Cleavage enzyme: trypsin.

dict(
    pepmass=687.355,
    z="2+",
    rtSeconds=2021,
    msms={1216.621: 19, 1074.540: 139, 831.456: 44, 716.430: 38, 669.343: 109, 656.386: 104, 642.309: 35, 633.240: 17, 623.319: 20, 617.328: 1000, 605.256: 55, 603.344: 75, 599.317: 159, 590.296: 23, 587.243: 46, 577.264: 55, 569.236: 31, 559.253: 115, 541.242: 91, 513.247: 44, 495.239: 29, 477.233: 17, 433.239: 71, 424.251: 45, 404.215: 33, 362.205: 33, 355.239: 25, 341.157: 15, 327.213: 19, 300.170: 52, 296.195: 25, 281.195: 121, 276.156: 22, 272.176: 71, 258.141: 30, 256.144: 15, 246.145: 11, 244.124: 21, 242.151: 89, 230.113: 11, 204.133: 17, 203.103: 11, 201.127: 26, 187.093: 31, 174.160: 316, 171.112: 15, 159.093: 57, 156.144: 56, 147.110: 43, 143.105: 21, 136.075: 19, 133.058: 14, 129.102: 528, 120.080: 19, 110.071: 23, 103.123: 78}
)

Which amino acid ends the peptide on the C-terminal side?
K = lysine.

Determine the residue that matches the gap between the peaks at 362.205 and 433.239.
Taking the difference yields 71.034, in agreement with alanine (A), residue mass 71.037.

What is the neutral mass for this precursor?
First m/z − 1.00728, then × 2: 1372.695 Da.

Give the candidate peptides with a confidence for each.
LWDQDIAVAGTGK 99%

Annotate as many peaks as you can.
| m/z | ion |
|---|---|
| 129.10 | y1-H2O+ |
| 147.11 | y1+ |
| 159.09 | immonium W |
| 204.13 | y2+ |
| 258.14 | y6-NH3++ |
| 272.18 | a2+ |
| 300.17 | b2+ |
| 362.21 | y4+ |
| 433.24 | y5+ |
| 603.34 | y7+ |
| 716.43 | y8+ |
| 831.46 | y9+ |
| 1074.54 | y11+ |